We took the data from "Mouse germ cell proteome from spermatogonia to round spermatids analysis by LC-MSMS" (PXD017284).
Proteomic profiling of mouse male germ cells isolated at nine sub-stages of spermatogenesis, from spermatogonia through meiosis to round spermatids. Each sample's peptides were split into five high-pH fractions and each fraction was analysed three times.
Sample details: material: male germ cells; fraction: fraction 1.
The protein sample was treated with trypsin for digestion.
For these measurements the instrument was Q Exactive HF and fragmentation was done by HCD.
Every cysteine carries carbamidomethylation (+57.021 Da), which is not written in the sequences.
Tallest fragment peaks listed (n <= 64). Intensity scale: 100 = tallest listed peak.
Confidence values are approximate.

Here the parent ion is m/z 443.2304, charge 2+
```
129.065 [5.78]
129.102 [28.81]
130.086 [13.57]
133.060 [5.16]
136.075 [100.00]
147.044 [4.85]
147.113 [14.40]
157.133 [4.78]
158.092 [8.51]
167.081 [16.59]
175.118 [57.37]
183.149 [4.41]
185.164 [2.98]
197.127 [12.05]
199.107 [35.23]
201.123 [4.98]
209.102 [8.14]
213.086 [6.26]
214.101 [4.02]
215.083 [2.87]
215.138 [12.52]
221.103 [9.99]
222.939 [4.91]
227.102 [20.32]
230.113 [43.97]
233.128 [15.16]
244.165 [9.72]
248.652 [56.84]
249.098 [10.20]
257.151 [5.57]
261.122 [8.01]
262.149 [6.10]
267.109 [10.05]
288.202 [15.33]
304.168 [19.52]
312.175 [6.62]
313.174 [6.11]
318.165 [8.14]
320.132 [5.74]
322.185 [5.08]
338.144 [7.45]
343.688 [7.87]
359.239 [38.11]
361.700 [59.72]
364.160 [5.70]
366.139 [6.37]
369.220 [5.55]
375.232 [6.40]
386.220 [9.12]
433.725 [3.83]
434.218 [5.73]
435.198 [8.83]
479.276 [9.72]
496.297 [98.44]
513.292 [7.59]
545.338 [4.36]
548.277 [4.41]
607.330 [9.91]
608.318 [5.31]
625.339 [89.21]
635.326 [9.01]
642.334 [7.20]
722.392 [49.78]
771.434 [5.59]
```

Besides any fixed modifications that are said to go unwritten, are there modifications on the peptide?
No.

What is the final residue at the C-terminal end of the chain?
Arginine (R)

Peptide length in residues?
The peptide has 7 residues.

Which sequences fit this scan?
YPEHAIR, probability 99%

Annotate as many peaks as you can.
Imm-Y 136.075
y1-17 158.092
y1 175.118
internal PE-28 199.107
internal HA 209.102
internal PE 227.102
a2 233.128
y4^2 248.652
internal EH-18 249.098
b2 261.122
internal EH 267.109
y2 288.202
y5-18^2 304.168
y5^2 313.174
internal EHA-18 320.132
internal HAI 322.185
internal EHA 338.144
y3 359.239
y6^2 361.700
internal PEH 364.160
internal PEHA 435.198
y4-17 479.276
y4 496.297
internal PEHAI 548.277
y5-18 607.330
y5-17 608.318
y5 625.339
y6 722.392

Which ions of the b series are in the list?
b2.

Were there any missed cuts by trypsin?
None were missed.